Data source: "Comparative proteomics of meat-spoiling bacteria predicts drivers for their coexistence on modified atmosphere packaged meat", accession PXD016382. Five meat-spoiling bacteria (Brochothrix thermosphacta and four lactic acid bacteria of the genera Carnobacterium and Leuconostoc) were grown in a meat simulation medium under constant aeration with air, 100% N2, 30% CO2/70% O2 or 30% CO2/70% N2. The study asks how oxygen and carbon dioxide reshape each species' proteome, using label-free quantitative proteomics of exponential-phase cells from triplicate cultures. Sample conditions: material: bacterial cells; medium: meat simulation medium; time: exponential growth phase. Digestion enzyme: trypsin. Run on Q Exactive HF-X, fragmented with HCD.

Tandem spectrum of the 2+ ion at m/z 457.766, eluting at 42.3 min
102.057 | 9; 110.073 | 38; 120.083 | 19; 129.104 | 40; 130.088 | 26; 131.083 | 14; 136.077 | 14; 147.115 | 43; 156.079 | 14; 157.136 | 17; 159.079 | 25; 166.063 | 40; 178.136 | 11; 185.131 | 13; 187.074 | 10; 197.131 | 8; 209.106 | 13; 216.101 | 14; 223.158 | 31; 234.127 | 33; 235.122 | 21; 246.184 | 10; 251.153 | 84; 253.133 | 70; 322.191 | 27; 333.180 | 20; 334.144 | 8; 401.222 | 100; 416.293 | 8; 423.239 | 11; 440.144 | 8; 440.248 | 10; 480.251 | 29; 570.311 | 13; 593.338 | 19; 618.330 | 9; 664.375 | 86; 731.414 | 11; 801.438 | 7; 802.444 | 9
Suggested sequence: LHAIFGEK (99%)
Modified residues: none | Bond coverage: 6 of 7 | Residues whose order the peaks leave open: G6-E7
Annotation: 147.115 is y1, 333.180 is y3, 480.251 is y4, 593.338 is y5, 664.375 is y6, 801.438 is y7, 401.222 is y7^2+, 251.153 is b2, 322.191 is b3, 129.104 is y1-18, 130.088 is y1-17, 223.158 is a2, 157.136 is int(AI-28), 159.079 is int(GE-28), 185.131 is int(AI), 187.074 is int(GE), 209.106 is int(HA), 334.144 is int(FGE), 102.057 is E immonium, 110.073 is H immonium, 120.083 is F immonium